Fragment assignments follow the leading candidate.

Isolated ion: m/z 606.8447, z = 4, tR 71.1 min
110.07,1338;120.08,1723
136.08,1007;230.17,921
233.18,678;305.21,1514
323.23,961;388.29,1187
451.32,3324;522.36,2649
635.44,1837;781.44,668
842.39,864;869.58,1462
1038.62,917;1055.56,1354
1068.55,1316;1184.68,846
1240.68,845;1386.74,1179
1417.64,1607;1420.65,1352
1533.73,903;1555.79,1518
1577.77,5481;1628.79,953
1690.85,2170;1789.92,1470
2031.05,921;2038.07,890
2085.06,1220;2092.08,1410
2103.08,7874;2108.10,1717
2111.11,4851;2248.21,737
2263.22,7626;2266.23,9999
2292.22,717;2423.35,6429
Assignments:
whole tag	305.21
y1	451.32
y2	522.36
y3	635.44
b3	1038.62
y8	1184.68
b5	1240.68
y10	1386.74
b8	1577.77
b9	1690.85
b10	1789.92
Ranking:
- (tmtpro)-WK(tmtpro)DSDEADLVLAK(tmtpro) with a sodium ion in place of a proton (+21.982 Da); the site is not settled: 90%

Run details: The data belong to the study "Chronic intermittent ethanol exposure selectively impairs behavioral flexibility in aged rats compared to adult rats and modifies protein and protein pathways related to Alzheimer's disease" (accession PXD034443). Taxonomy: Rattus norvegicus. Recorded for this sample: material: hippocampus; time: aged (70 weeks old at start); tmt mix: ethanol gavage and water gavage rats; fraction: 17. Digestion enzyme: trypsin. The instrument used was Q Exactive HF.